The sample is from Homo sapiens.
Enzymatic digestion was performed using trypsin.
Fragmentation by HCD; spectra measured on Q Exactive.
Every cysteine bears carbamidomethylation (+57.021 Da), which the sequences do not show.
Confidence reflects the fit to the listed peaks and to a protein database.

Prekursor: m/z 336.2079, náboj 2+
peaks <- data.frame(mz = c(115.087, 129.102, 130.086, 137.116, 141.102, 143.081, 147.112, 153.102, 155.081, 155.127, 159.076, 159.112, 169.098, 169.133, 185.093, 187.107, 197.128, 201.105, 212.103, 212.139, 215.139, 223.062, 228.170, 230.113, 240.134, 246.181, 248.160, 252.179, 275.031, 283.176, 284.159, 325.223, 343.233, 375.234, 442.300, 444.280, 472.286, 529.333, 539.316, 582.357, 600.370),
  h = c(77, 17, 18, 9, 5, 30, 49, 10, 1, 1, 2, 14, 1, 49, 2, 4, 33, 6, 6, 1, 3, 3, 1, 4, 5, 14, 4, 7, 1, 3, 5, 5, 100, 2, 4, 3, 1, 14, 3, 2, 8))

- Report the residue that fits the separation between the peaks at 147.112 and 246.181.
  With a residue mass of 99.068, valine (V) matches the gap of 99.069.

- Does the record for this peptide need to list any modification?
  Nope.

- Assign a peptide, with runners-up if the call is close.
  AASVPVK (confidence 99%)

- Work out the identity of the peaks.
  147.112 = y(1), 246.181 = y(2), 343.233 = y(3), 442.300 = y(4), 529.333 = y(5), 600.370 = y(6), 143.081 = b(2), 230.113 = b(3), 129.102 = y(1)-H2O, 130.086 = y(1)-NH3, 228.170 = y(2)-H2O, 325.223 = y(3)-H2O, 582.357 = y(6)-H2O, 212.103 = b(3)-H2O, 115.087 = a(2), 159.076 = internal AS, 159.112 = internal SV-CO, 169.098 = internal SV-H2O, 169.133 = internal VP-CO, 187.107 = internal SV, 197.128 = internal VP, 284.159 = internal SVP

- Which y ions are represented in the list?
  y1, y2, y3, y4, y5 and y6.

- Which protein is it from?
  Treacle protein (TCOF1, Q13428), residues 726 to 732.